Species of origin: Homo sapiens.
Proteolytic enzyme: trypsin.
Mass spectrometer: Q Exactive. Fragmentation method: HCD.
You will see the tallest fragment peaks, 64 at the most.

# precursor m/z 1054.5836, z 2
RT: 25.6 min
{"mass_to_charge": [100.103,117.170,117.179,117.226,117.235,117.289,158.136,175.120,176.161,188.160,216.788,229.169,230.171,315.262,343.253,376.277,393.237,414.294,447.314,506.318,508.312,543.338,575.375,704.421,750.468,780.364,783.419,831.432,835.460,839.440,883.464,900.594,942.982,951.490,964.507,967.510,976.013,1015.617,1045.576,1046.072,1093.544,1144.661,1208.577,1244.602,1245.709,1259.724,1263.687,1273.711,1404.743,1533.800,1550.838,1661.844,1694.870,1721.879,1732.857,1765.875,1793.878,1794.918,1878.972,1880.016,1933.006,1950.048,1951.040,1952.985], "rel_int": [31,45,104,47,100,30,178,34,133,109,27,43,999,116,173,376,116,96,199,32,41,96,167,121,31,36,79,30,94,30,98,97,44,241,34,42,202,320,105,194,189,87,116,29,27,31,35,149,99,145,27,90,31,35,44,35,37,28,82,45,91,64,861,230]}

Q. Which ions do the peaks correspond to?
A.
| m/z | ion |
|---|---|
| 376.277 | y1 +K[TMT6plex] |
| 447.314 | y2 +A |
| 575.375 | y3 +Q |
| 704.421 | y4 +E |
| 835.460 | y5 +M |
| 964.507 | y6 +E |
| 1093.544 | y7 +E |
| 1208.577 | y8 +D |
| 783.419 | y9(2+) +K[TMT6plex] |
| 1694.870 | y10 +E |
| 883.464 | y11(2+) +A |
| 343.253 | b1 +[TMT6plex]-L |
| 414.294 | b2 +A |
| 543.338 | b3 +E |
| 900.594 | b4 +K[TMT6plex] |
| 1015.617 | b5 +D |
| 1144.661 | b6 +E |
| 1273.711 | b7 +E |
| 1404.743 | b8 +M |
| 1533.800 | b9 +E |
| 1661.844 | b10 +Q |
| 831.432 | b10(2+) |
| 1732.857 | b11 +A |
| 839.440 | y10-17(2+) |
| 315.262 | a1 |
| 1245.709 | a7 |
| 1045.576 | precursor-18(2+) |
| 1046.072 | precursor-17(2+) |
| 230.171 | cleaved tag |

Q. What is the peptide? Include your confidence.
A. {"[TMT6plex]-LAEK[TMT6plex]DEEMEQAK[TMT6plex]": "99%"}

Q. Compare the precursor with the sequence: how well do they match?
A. Theory gives m/z 1054.5793; the error is then +4.1 ppm.